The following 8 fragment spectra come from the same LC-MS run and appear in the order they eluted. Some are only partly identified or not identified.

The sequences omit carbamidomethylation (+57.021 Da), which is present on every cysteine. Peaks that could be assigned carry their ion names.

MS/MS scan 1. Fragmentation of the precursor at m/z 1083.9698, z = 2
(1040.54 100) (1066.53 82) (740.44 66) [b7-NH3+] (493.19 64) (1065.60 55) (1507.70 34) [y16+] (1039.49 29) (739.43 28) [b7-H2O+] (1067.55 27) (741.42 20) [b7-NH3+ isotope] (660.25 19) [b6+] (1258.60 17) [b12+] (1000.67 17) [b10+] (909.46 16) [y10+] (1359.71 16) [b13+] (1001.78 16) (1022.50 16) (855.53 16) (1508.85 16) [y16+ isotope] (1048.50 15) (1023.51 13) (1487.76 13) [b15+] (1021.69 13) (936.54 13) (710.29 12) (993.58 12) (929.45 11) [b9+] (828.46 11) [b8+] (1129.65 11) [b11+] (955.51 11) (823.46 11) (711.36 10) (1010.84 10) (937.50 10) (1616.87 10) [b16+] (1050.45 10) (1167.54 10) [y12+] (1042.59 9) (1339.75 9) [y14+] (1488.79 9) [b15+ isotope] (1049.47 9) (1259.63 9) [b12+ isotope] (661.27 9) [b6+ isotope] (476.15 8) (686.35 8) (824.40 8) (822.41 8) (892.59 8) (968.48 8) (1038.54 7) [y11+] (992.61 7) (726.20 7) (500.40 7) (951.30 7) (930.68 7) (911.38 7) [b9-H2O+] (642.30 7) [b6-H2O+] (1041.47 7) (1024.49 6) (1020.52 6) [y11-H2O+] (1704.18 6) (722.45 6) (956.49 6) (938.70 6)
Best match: KAAEMEPATAEETGAESSGATE, probability 99%
Mods: none; Intensity explained: 36%

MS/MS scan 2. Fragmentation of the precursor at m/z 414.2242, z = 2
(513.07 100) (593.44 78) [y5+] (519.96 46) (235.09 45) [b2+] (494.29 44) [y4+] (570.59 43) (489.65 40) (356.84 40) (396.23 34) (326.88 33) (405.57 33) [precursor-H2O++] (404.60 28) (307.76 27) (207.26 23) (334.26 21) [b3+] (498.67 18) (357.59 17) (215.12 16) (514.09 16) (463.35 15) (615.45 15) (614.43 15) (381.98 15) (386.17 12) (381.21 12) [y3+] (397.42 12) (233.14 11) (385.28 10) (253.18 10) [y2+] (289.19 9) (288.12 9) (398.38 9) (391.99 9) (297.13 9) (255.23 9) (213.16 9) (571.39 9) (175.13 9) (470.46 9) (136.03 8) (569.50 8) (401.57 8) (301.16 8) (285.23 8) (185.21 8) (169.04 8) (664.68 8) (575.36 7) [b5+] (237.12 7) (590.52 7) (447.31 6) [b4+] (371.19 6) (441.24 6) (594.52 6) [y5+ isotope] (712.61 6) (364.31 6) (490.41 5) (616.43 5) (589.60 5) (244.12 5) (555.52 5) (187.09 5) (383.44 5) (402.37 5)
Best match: YAVLQPH, probability 95%
Mods: none; Intensity explained: 24%

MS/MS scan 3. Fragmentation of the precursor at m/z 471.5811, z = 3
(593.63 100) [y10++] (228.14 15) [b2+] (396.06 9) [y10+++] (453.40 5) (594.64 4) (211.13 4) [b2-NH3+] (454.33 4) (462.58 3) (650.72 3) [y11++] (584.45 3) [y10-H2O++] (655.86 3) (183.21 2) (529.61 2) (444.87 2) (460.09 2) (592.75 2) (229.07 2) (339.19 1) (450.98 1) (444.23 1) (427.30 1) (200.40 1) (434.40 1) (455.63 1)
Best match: INPTVAYQVHDR, probability 85%
Mods: none; Intensity explained: 78%

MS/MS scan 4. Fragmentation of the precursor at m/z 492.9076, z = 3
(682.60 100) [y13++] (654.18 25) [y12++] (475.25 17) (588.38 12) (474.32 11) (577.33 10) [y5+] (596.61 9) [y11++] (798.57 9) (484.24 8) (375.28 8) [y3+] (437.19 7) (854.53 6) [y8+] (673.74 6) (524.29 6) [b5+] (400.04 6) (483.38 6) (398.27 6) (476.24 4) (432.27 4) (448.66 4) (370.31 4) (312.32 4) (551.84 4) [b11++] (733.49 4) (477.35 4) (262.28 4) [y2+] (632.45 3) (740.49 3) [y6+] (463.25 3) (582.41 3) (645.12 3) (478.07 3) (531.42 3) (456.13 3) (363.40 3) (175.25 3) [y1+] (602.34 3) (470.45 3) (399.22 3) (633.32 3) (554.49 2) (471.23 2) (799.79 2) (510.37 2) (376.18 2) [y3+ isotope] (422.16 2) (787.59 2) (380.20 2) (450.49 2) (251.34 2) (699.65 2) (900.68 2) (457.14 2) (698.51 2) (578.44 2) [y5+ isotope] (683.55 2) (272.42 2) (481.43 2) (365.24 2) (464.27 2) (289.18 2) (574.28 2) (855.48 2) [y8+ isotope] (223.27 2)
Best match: IGDTHVGGYSDLSR, probability 99%
Mods: none; Intensity explained: 49%

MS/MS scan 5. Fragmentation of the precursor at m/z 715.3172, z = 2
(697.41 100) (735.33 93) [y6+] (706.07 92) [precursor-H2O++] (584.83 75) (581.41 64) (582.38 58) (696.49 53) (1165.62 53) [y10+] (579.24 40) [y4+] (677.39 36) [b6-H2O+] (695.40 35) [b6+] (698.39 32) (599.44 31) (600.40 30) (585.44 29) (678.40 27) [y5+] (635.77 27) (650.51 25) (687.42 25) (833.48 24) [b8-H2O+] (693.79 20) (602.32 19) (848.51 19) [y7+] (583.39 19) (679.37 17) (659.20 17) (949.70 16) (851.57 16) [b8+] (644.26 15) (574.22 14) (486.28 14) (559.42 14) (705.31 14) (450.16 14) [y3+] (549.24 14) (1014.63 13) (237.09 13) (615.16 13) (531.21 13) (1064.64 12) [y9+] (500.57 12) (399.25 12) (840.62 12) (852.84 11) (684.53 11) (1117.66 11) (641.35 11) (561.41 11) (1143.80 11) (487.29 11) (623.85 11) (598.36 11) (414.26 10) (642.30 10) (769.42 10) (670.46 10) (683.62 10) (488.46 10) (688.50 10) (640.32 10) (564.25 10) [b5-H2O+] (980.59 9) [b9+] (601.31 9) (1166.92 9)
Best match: TYTDTIGVEYMH, probability 99%
Mods: none; Intensity explained: 32%

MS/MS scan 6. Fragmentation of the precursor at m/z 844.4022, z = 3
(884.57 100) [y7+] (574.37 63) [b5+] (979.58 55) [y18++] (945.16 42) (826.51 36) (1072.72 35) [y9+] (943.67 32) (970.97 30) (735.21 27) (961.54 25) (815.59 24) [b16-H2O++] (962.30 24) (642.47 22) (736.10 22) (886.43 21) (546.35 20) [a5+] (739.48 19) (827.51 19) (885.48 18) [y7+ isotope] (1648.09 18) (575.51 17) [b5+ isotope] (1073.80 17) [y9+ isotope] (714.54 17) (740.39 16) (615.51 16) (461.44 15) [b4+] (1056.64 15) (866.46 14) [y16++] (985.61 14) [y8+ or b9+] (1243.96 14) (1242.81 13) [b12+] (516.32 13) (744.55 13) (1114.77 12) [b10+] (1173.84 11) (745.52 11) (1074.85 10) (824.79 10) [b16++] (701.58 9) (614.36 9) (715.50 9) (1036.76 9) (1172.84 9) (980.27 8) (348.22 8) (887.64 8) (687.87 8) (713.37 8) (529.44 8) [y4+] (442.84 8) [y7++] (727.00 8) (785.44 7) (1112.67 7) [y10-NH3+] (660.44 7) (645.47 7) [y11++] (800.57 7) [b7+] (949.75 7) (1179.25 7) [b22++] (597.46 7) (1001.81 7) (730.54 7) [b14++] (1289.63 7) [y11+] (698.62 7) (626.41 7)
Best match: LFEALPEGQEGACGSTPEEQLLR, probability 90%
Mods: only the fixed ones; Intensity explained: 44%

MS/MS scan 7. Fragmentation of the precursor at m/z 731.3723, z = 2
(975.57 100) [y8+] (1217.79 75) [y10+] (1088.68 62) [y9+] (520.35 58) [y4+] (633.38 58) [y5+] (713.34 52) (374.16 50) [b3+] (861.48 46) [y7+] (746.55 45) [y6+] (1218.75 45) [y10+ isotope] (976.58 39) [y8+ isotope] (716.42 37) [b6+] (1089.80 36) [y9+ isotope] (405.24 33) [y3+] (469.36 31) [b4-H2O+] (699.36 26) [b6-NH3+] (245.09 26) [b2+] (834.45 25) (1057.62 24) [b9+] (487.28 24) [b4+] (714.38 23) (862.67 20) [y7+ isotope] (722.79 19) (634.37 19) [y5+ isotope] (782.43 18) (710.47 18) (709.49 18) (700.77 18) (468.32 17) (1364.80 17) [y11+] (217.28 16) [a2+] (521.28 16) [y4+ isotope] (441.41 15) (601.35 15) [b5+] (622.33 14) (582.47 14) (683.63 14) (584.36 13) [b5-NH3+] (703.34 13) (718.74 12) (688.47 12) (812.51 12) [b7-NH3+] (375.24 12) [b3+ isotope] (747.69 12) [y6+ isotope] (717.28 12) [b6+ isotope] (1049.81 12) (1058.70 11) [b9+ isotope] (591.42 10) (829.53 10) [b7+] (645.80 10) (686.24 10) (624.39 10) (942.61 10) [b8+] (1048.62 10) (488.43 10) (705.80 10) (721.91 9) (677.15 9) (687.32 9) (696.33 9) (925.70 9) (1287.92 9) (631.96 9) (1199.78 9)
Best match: PFELNDLLDMVR, probability 99%
Mods: none; Intensity explained: 69%

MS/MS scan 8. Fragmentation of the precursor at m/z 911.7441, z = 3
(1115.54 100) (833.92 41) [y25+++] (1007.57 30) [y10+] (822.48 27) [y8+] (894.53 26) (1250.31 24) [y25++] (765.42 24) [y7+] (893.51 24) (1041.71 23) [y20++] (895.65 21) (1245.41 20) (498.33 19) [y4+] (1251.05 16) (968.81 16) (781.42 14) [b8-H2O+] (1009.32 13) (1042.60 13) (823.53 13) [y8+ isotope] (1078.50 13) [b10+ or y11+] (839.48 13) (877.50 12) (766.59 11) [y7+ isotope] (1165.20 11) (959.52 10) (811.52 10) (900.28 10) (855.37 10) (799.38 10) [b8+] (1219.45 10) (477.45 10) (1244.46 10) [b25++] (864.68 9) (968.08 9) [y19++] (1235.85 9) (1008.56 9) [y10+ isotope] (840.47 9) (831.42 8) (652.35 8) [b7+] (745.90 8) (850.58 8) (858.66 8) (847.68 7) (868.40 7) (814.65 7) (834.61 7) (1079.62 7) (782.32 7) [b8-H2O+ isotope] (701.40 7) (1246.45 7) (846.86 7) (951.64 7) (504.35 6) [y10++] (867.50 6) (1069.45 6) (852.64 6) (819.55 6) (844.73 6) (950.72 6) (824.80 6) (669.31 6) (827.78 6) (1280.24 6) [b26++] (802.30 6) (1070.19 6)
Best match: AYGGGVFFQEGSNYGVAGQGPAVHDAR + a sodium ion in place of a proton (+21.982 Da) (site open), probability 40%

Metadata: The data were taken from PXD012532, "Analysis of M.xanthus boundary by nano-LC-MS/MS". In terms of species, the sample is from Myxococcus xanthus DK 1622. Conditions of this sample: strain: DK1622; material: colony cells from interaction zone; medium: CTT agar (1.5%); pairing: wild type with wild type (non-boundary); genotype: wild type. Proteins were digested with trypsin. MS2 spectra: CID, acquired on LTQ Orbitrap Velos. Fragment tolerance: 0.5 m/z.